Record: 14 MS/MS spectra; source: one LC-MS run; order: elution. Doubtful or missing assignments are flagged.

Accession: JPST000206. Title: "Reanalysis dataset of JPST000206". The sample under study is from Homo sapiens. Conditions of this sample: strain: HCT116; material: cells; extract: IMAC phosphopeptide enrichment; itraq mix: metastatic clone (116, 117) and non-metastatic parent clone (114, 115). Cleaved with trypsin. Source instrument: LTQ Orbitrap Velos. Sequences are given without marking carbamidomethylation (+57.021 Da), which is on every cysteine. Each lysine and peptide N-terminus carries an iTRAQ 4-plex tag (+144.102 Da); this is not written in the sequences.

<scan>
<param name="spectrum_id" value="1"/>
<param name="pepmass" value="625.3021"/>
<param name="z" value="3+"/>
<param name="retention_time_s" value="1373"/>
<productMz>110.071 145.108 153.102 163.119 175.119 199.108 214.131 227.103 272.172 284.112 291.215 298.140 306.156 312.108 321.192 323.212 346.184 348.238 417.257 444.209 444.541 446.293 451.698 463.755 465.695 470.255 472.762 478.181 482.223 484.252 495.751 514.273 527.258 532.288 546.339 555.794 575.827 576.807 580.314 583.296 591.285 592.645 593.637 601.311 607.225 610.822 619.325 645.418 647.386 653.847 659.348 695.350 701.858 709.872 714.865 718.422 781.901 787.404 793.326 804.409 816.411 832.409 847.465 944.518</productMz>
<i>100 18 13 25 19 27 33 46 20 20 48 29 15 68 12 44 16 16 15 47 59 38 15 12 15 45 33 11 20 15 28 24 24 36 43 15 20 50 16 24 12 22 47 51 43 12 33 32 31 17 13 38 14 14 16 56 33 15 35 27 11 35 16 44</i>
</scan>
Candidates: {"S[+79.9663]PSEPAHPEATTPGK": "99%"}
From protein: MPN domain-containing protein (MPND, Q8N594) | Position in protein: 214-228
Labelled peaks: 110.071: H immonium | 145.108: whole tag | 199.108: internal TP | 227.103: internal EP | 284.112: a1 | 291.215: y1 | 298.140: internal EPA | 306.156: internal PAH | 312.108: b1 | 348.238: y2 | 463.755: y8-H2O++ | 465.695: b7++ | 472.762: y8++ | 478.181: b3-H2O | 482.223: internal PSEPA | 527.258: b4-H3PO4 | 532.288: y9-H2O++ | 546.339: y4 | 576.807: y10++ | 592.645: prec-H3PO4+++ | 607.225: b4-H2O | 647.386: y5 | 695.350: b6-H3PO4 | 718.422: y6 | 781.901: y14++ | 793.326: b6 | 832.409: b7-H3PO4 | 847.465: y7 | 944.518: y8

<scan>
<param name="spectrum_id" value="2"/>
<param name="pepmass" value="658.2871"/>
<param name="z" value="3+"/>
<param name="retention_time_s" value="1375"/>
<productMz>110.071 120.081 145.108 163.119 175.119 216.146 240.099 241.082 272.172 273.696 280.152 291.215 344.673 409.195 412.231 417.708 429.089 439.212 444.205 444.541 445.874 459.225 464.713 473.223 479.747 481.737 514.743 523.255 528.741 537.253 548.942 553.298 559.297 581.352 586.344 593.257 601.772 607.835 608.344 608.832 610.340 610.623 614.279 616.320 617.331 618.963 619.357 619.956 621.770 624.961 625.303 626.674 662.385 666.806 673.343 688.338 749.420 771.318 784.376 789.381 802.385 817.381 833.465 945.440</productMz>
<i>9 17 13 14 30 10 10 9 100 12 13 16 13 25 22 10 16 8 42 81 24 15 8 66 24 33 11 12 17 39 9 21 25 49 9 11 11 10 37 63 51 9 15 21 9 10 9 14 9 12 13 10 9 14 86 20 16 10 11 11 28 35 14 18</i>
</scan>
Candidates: {"REEEEQQEGGFAS[+79.9663]PR": "99%"}
From protein: E3 ubiquitin-protein ligase UHRF1 (UHRF1, Q96T88) | Position in protein: 627-641
Labelled peaks: 120.081: F immonium | 145.108: whole tag | 175.119: y1 | 272.172: y2 | 280.152: b3++ | 344.673: b4++ | 409.195: b5++ | 464.713: b6-NH3++ | 473.223: b6++ | 528.741: b7-NH3++ | 537.253: b7++ | 559.297: b3 | 593.257: b8-NH3++ | 601.772: b8++ | 616.320: y6-H3PO4 | 617.331: y6-H3PO4 M+1 | 621.770: b9-NH3++ | 673.343: y7-H3PO4 | 688.338: b4 | 771.318: y7 | 789.381: a5 | 802.385: y8-H3PO4 | 817.381: b5 | 945.440: b6

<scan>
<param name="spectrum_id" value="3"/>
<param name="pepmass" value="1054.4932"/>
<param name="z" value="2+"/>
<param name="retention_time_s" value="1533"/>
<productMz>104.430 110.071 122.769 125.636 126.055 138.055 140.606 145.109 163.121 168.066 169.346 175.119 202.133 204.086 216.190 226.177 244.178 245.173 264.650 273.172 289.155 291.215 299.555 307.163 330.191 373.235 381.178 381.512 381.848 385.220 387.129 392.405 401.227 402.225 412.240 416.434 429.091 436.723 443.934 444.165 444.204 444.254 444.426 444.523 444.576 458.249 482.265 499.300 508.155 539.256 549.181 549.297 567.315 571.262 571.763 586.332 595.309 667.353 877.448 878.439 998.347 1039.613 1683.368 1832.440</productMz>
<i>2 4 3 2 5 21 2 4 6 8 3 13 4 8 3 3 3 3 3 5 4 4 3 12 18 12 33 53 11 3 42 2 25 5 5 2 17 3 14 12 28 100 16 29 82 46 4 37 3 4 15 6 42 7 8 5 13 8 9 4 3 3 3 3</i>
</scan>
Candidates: {"GAGAGHPGAGGAQPPDS[+79.9663]PAGVR": "90%"}
From protein: Beta-1-syntrophin (SNTB1, Q13884) | Position in protein: 71-92
Labelled peaks: 110.071: H immonium | 145.109: whole tag | 175.119: y1 | 202.133: b1 | 245.173: a2 | 273.172: b2 | 330.191: b3 | 373.235: a4 | 385.220: y4-NH3 | 401.227: b4 | 402.225: b4 M+1 | 458.249: b5 | 499.300: y5 | 567.315: a6 | 595.309: b6 | 877.448: b10 | 878.439: b10 M+1

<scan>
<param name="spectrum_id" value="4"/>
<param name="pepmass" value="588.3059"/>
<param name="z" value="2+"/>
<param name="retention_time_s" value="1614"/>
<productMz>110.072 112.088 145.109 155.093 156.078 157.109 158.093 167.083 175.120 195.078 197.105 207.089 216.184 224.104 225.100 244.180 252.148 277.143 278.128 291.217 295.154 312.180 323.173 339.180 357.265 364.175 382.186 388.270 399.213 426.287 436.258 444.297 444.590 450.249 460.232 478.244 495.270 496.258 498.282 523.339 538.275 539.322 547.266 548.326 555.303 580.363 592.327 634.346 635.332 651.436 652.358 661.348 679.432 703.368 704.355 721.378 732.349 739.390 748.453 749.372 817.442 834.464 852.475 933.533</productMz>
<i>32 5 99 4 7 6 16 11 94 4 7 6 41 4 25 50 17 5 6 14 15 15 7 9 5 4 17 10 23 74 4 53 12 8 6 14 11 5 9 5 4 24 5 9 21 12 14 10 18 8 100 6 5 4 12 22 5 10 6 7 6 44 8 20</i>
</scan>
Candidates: {"VLS[+79.9663]PGVSHR": "99%"}
From protein: Mediator of DNA damage checkpoint protein 1 (MDC1, Q14676) | Position in protein: 106-114
Labelled peaks: 110.072: H immonium | 112.088: R-NH3 immonium | 145.109: whole tag | 157.109: y1-H2O | 158.093: y1-NH3 | 175.120: y1 | 197.105: internal SH-CO | 207.089: internal SH-H2O | 216.184: a1 | 225.100: internal SH | 244.180: b1 | 295.154: y2-NH3 | 312.180: y2 | 357.265: b2 | 382.186: y3-NH3 | 399.213: y3 | 426.287: b3-H3PO4 | 478.244: internal PGVSH | 498.282: y4 | 523.339: b4-H3PO4 | 538.275: y5-NH3 | 539.322: prec-H3PO4++ | 555.303: y5 | 580.363: b5-H3PO4 | 634.346: y6-H2O | 635.332: y6-NH3 | 652.358: y6 | 679.432: b6-H3PO4 | 721.378: y7-H3PO4 | 834.464: y8-H3PO4

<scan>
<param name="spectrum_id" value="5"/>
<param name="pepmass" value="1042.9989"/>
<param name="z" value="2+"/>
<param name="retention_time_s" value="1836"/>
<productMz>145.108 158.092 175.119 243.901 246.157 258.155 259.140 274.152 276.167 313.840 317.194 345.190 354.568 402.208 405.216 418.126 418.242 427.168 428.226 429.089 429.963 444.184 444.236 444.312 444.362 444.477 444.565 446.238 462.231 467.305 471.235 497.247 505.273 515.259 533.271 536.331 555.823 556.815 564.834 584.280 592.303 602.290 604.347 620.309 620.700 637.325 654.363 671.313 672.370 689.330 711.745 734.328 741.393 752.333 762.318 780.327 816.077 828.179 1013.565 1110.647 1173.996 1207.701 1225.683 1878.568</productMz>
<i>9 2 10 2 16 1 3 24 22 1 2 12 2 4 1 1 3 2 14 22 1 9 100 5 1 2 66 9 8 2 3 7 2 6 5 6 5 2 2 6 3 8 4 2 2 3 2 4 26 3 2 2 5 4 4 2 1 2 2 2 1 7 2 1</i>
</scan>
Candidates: {"EATSSCPPKS[+79.9663]PLGETR": "99%"}
From protein: Hematopoietic SH2 domain-containing protein (HSH2D, Q96JZ2) | Position in protein: 185-200
Labelled peaks: 145.108: whole tag | 158.092: y1-NH3 | 175.119: y1 | 246.157: a1 | 258.155: y2-H2O | 259.140: y2-NH3 | 274.152: b1 | 276.167: y2 | 317.194: a2 | 345.190: b2 | 418.242: a3 | 428.226: b3-H2O | 446.238: b3 | 462.231: y4 | 467.305: internal PPK | 505.273: a4 | 515.259: b4-H2O | 533.271: b4 | 555.823: y9-H3PO4++ | 592.303: a5 | 602.290: b5-H2O | 604.347: y10-H3PO4++ | 620.309: b5 | 654.363: y6-H2O | 672.370: y6 | 741.393: y7-H3PO4 | 752.333: a6 | 762.318: b6-H2O | 780.327: b6 | 1110.647: y9-H3PO4 | 1207.701: y10-H3PO4

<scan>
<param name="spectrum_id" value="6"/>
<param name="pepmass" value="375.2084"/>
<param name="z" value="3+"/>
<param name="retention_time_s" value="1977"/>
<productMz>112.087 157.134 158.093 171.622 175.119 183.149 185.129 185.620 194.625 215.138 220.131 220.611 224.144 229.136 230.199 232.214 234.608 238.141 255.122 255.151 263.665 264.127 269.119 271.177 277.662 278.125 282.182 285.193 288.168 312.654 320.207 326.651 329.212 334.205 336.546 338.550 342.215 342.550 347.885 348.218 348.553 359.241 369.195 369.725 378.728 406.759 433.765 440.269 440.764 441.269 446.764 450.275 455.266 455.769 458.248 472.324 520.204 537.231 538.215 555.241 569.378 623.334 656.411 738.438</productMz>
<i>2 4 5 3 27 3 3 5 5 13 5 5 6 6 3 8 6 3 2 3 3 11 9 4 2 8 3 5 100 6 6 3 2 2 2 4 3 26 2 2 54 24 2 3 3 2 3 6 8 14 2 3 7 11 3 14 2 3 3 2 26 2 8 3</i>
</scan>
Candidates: {"S[+79.9663]RSPLAIR": "95%"}
From protein: Serine/arginine repetitive matrix protein 2 (SRRM2, Q9UQ35) | Position in protein: 2044-2051
Labelled peaks: 112.087: R-NH3 immonium | 158.093: y1-NH3 | 175.119: y1 | 185.620: b2-H3PO4++ | 229.136: b3-H3PO4++ | 234.608: b2++ | 269.119: b3-H2O++ | 271.177: y2-NH3 | 277.662: b4-H3PO4++ | 278.125: b3++ | 282.182: internal PLA | 285.193: y5++ | 326.651: b4++ | 334.205: b5-H3PO4++ | 342.215: y3-NH3 | 342.550: prec-H3PO4+++ | 359.241: y3 | 369.725: b6-H3PO4++ | 406.759: y7++ | 472.324: y4 | 537.231: b3-H2O | 538.215: b3-NH3 | 555.241: b3 | 569.378: y5 | 656.411: y6 | 738.438: b6-H3PO4

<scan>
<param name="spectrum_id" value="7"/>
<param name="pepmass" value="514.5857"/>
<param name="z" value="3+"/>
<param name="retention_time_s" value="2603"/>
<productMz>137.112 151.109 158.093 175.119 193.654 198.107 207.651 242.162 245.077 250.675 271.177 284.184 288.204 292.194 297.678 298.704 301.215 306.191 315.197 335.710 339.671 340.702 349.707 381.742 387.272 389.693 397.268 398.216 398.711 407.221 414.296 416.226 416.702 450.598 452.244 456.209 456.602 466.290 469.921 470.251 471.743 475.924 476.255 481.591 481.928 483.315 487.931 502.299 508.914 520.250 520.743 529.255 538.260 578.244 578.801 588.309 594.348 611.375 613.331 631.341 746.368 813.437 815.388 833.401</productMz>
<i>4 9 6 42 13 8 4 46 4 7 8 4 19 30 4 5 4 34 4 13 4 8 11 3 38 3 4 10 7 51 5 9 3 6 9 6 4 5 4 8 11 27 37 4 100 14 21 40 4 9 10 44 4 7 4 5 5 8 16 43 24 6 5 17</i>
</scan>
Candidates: {"RLS[+79.9663]QSDEDVIR": "99%"}
From protein: WD repeat-containing protein 26 (WDR26, Q9H7D7) | Position in protein: 119-129
Labelled peaks: 151.109: b1++ | 158.093: y1-NH3 | 175.119: y1 | 207.651: b2++ | 242.162: b3-H3PO4++ | 245.077: internal DE | 271.177: y2-NH3 | 288.204: y2 | 301.215: b1 | 306.191: b4-H3PO4++ | 349.707: b5-H3PO4++ | 387.272: y3 | 389.693: b5-H2O++ | 397.268: b2-NH3 | 407.221: b6-H3PO4++ | 414.296: b2 | 456.209: b6++ | 471.743: b7-H3PO4++ | 481.928: prec-H3PO4+++ | 483.315: b3-H3PO4 | 502.299: y4 | 508.914: prec-NH3+++ | 529.255: b8-H3PO4++ | 578.244: b8++ | 611.375: b4-H3PO4 | 613.331: y5-H2O | 631.341: y5 | 746.368: y6 | 813.437: b6-H3PO4 | 815.388: y7-H2O | 833.401: y7

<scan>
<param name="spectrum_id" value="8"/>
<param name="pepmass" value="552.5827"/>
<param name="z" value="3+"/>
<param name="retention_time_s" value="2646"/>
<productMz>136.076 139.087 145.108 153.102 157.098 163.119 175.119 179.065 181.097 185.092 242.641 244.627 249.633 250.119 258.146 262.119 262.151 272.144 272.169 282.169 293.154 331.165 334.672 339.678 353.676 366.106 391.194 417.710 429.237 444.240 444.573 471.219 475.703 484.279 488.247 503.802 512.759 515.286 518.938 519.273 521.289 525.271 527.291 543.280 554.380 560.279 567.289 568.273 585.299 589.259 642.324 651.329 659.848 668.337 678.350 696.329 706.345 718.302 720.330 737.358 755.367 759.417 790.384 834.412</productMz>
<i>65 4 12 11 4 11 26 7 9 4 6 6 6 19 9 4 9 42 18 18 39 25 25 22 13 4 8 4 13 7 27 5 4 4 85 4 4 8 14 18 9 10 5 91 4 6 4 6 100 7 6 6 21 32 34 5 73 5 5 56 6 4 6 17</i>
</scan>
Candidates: {"HFNYPST[+79.9663]PPSER": "98%"}
From protein: Fanconi anemia group J protein (BRIP1, Q9BX63) | Position in protein: 107-118
Labelled peaks: 136.076: Y immonium | 145.108: whole tag | 157.098: internal PS-CO | 175.119: y1 | 185.092: internal PS | 244.627: y4++ | 262.119: internal FN | 272.144: b3++ | 282.169: b1 | 293.154: y5++ | 334.672: y6-H3PO4++ | 353.676: b4++ | 366.106: internal PST[+79.9663] | 391.194: y3 | 429.237: b2 | 471.219: y4-NH3 | 475.703: y8++ | 488.247: y4 | 515.286: a3 | 525.271: b3-H2O | 543.280: b3 | 567.289: y5-H2O | 568.273: y5-NH3 | 585.299: y5 | 668.337: y6-H3PO4 | 678.350: a4 | 706.345: b4 | 755.367: y7-H3PO4

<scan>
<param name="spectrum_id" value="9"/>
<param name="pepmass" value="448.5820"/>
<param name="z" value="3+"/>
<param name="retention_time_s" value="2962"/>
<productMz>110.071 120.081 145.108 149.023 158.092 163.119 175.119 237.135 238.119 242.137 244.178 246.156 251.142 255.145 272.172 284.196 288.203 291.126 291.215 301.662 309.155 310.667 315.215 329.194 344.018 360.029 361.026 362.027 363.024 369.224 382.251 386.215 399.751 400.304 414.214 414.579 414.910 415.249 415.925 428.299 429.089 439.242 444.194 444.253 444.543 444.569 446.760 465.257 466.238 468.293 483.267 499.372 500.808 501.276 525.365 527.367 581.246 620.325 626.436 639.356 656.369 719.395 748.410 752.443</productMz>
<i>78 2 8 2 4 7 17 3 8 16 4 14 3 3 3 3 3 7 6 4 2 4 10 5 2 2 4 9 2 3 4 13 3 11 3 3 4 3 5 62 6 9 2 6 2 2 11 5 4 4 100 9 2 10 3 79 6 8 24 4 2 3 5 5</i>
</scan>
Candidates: {"VALVVHPGT[+79.9663]AR": "99%"}
From protein: Syntaxin-4 (STX4, Q12846) | Position in protein: 23-33
Labelled peaks: 110.071: H immonium | 145.108: whole tag | 158.092: y1-NH3 | 175.119: y1 | 237.135: internal VH | 242.137: y5-H3PO4++ | 244.178: b1 | 246.156: y2 | 284.196: internal ALV | 291.126: y5++ | 310.667: y6-H3PO4++ | 315.215: b2 | 329.194: y3-H3PO4 | 382.251: b6++ | 386.215: y4-H3PO4 | 400.304: a3 | 415.925: prec-H3PO4+++ | 428.299: b3 | 483.267: y5-H3PO4 | 499.372: a4 | 500.808: b9-H3PO4++ | 527.367: b4 | 581.246: y5 | 620.325: y6-H3PO4 | 626.436: b5 | 719.395: y7-H3PO4

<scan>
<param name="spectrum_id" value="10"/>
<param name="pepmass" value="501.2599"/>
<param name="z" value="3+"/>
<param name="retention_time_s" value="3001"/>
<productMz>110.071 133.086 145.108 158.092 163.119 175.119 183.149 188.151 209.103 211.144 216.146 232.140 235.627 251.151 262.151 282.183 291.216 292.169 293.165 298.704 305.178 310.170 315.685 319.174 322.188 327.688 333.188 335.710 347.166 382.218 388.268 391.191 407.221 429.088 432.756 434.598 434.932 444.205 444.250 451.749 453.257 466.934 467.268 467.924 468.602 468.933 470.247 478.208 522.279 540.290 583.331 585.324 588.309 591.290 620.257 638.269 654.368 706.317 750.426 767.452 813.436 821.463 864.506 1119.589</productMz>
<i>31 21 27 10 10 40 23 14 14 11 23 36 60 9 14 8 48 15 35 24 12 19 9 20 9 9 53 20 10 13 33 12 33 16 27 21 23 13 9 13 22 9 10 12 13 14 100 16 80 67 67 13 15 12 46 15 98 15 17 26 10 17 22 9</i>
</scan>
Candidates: {"APS[+79.9663]ASPLALHASR": "60%", "APSAS[+79.9663]PLALHASR": "35%"}
The doubt is over which residue is modified.
From protein: MICAL-like protein 1 (MICALL1, Q8N3F8) | Position in protein: 482-494
Labelled peaks (top candidate): 110.071: H immonium | 145.108: whole tag | 158.092: y1-NH3 | 175.119: y1 | 183.149: internal PL-CO | 188.151: a1 | 209.103: internal HA | 211.144: internal PL | 216.146: b1 | 235.627: y4++ | 251.151: internal LH | 262.151: y2 | 282.183: internal PLA | 292.169: y5++ | 319.174: y6-NH3++ | 322.188: internal ALH | 327.688: y6++ | 333.188: y3 | 382.218: b3-H3PO4 | 432.756: y8++ | 453.257: b4-H3PO4 | 467.268: y9-H2O++ | 468.602: prec-H3PO4+++ | 468.933: prec-H3PO4+++ M+1 | 470.247: y4 | 540.290: b5-H3PO4 | 583.331: y5 | 620.257: b5-H2O | 638.269: b5 | 654.368: y6 | 750.426: b7-H3PO4 | 767.452: y7 | 821.463: b8-H3PO4 | 864.506: y8

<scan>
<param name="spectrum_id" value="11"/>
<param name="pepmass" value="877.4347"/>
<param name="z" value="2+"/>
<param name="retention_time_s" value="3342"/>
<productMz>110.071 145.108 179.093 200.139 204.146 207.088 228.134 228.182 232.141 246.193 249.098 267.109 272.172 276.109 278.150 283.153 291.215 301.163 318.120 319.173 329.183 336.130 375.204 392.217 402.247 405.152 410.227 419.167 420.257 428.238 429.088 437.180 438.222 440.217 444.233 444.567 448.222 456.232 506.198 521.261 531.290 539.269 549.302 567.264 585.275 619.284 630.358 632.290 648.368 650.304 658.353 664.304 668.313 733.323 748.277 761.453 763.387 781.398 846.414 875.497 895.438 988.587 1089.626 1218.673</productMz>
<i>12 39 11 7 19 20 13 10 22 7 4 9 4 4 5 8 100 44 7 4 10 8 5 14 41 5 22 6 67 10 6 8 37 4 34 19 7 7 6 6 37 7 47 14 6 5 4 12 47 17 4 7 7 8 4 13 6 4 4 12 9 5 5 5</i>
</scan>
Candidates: {"SS[+79.9663]HETLNIVEEK": "80%", "SSHET[+79.9663]LNIVEEK": "20%"}
The doubt is over which residue is modified.
From protein: Band 4.1-like protein 2 (EPB41L2, O43491) | Position in protein: 682-693
Labelled peaks (top candidate): 110.071: H immonium | 145.108: whole tag | 200.139: internal LN-CO | 204.146: a1 | 228.134: internal LN | 232.141: b1 | 249.098: internal HE-H2O | 267.109: internal HE | 291.215: y1 | 301.163: b2-H3PO4 | 329.183: internal TLN | 402.247: y2-H2O | 420.257: y2 | 438.222: b3-H3PO4 | 448.222: b7-H3PO4++ | 531.290: y3-H2O | 549.302: y3 | 567.264: b4-H3PO4 | 630.358: y4-H2O | 648.368: y4 | 668.313: b5-H3PO4 | 748.277: b5-H2O | 761.453: y5 | 781.398: b6-H3PO4 | 875.497: y6 | 895.438: b7-H3PO4 | 988.587: y7 | 1089.626: y8 | 1218.673: y9

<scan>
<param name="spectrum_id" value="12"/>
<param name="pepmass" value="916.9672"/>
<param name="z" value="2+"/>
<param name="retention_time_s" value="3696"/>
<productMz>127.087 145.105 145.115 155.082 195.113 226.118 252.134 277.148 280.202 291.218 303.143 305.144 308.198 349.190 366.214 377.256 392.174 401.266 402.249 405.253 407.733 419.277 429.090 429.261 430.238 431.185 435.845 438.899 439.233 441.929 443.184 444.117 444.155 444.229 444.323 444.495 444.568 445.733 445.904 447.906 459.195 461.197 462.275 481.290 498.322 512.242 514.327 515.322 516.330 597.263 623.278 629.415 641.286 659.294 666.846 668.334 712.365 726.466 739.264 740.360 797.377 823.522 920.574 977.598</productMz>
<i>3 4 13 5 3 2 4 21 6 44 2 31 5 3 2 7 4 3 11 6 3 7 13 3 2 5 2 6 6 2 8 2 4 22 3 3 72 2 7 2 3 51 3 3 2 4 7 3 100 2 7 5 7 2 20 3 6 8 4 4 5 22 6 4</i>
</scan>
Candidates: {"CSS[+79.9663]PTVGPPPLPQK": "95%"}
From protein: Liprin-beta-2 (PPFIBP2, Q8ND30) | Position in protein: 361-374
Labelled peaks: 127.087: internal GP-CO | 155.082: internal GP | 195.113: internal PP | 226.118: internal PQ | 252.134: internal GPP | 277.148: a1 | 291.218: y1 | 305.144: b1 | 308.198: internal PPL | 349.190: internal GPPP | 392.174: b2 | 401.266: y2-H2O | 402.249: y2-NH3 | 405.253: internal PPPL | 419.277: y2 | 461.197: b3-H3PO4 | 498.322: y3-H2O | 516.330: y3 | 629.415: y4 | 659.294: b5-H3PO4 | 726.466: y5 | 739.264: b5-H2O | 823.522: y6 | 920.574: y7 | 977.598: y8

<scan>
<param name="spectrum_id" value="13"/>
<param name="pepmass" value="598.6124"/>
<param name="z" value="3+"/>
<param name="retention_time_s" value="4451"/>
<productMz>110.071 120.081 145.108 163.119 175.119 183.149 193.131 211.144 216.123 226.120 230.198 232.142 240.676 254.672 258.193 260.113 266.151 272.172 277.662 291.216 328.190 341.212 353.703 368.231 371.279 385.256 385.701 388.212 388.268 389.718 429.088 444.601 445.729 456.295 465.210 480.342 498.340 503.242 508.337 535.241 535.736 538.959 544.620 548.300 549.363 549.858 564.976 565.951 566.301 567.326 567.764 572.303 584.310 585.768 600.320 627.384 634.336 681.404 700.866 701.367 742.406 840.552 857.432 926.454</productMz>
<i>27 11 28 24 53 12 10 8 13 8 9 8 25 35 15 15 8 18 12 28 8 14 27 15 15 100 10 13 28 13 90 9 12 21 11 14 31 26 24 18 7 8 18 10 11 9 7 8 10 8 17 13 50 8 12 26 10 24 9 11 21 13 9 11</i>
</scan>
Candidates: {"LLHM[+15.9949]DS[+79.9663]DDEIPIR": "99%"}
From protein: Centrosome and spindle pole-associated protein 1 (CSPP1, Q1MSJ5) | Position in protein: 961-973
Labelled peaks: 110.071: H immonium | 145.108: whole tag | 175.119: y1 | 193.131: y3++ | 230.198: a1 | 254.672: b3++ | 258.193: b1 | 328.190: b4++ | 368.231: y3-NH3 | 371.279: b2 | 385.256: y3 | 385.701: b5++ | 480.342: a3 | 498.340: y4 | 508.337: b3 | 535.241: b8-H3PO4++ | 535.736: b8-H3PO4++ M+1 | 565.951: prec-H3PO4+++ | 627.384: y5 | 742.406: y6 | 857.432: y7 | 926.454: y8-H3PO4

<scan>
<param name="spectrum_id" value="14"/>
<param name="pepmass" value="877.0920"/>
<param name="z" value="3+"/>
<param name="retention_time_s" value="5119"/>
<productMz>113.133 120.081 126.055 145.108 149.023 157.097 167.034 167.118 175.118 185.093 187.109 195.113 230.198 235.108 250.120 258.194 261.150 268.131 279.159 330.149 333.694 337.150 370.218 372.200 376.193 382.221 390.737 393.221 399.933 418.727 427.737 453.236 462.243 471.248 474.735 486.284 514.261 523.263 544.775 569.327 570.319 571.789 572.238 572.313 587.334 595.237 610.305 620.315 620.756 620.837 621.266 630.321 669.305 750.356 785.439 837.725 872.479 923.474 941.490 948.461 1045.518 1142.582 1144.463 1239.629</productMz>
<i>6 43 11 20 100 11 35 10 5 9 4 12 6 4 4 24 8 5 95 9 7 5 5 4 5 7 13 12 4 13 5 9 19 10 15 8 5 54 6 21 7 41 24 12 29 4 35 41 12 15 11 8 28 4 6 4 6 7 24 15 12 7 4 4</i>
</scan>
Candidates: {"IPMTPTSSFVSPPPPTAS[+79.9663]PHSNR": "95%"}
From protein: Interferon regulatory factor 2-binding protein 2 (IRF2BP2, Q7Z5L9) | Position in protein: 389-411
Labelled peaks: 120.081: F immonium | 145.108: whole tag | 157.097: internal SP-CO | 167.118: internal PP-CO | 175.118: y1 | 185.093: internal SP | 187.109: internal VS | 195.113: internal PP | 230.198: a1 | 235.108: internal SF | 258.194: b1 | 330.149: internal PMT | 376.193: y3 | 474.735: y9-H3PO4++ | 486.284: b3 | 523.263: y10-H3PO4++ | 569.327: b4-H2O | 571.789: y11-H3PO4++ | 572.238: y10++ | 587.334: b4 | 610.305: y5 | 620.315: y12-H3PO4++ | 669.305: y12++ | 750.356: y7-H3PO4 | 785.439: b6 | 872.479: b7 | 941.490: b8-H2O | 948.461: y9-H3PO4 | 1045.518: y10-H3PO4 | 1142.582: y11-H3PO4 | 1239.629: y12-H3PO4